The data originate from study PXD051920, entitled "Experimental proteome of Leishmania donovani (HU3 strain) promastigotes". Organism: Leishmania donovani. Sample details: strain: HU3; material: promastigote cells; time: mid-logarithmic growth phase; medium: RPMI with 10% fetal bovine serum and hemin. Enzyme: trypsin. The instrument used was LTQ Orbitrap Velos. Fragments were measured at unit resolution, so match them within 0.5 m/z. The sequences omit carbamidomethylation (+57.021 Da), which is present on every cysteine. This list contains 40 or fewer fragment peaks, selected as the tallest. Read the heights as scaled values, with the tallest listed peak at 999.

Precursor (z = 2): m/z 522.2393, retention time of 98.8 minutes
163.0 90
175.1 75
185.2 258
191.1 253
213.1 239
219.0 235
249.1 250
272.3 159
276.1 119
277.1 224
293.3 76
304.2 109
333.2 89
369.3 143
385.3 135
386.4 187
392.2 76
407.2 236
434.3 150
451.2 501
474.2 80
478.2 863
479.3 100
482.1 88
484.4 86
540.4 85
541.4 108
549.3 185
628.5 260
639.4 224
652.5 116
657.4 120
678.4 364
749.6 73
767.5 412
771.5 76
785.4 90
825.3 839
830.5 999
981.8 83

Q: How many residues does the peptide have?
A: 8 residues long.

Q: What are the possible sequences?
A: {"AFFEDMQR": "99%"}

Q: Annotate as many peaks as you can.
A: 175.1 [y1], 191.1 [a2], 219.0 [b2], 434.3 [y3], 549.3 [y4], 678.4 [y5], 825.3 [y6]

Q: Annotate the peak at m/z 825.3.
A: m/z 825.3 corresponds to y6, i.e. the last 6 residues (FEDMQR), charge 1+.

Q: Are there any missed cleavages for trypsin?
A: No.

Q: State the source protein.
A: cysteine--tRNA ligase (CGC21_9935, A0A504X4R7), residues 1165 to 1172 (not unique: other genes encoding it, 4).

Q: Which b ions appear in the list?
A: b2.